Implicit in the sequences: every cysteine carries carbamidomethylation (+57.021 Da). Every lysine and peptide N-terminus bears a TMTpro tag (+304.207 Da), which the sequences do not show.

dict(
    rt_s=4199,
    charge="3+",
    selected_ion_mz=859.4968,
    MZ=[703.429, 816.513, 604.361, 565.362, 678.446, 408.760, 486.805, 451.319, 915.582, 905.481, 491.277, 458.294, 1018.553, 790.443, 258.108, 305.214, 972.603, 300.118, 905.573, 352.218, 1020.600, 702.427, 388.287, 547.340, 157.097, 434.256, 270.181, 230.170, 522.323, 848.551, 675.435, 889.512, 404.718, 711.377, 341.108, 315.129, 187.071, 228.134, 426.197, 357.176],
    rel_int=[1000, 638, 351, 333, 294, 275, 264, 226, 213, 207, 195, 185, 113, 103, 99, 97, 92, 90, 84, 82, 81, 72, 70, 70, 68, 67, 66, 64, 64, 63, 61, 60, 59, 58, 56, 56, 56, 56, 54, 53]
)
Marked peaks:
- 451.319: y1 +K
- 565.362: y2 +N
- 678.446: y3 +I
- 848.551: y5 +GI
- 905.573: y6 +G
- 1020.600: y7 +N[+0.9840]
- 491.277: b2 +AD
- 604.361: b3 +L
- 703.429: b4 +V
- 816.513: b5 +I
- 915.582: b6 +V
- 972.603: b7 +G
- 675.435: a4
- 157.097: internal VG
- 187.071: internal EG
- 228.134: internal IN
- 258.108: internal GAE
- 270.181: internal IVG
- 315.129: internal GAEG
- 357.176: internal VGAE
- 305.214: intact tag
Suggested sequence: ADLVIVGAEGVVEN[+0.9840]GGIINK
Estimated confidence: 98%
Not ruled out: none
PTMs: deamidation on N14
Theoretical neutral mass: 2575.4718 Da
Mass error: -1.3 ppm
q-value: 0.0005
Species: Homo sapiens
Precursor neutral mass: 2575.469 Da

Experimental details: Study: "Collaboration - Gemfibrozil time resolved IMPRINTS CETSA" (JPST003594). Organism: Homo sapiens. Recorded for this sample: strain: PC3; fraction: 8. Protease used: trypsin. Fragmentation: HCD; instrument: Q Exactive.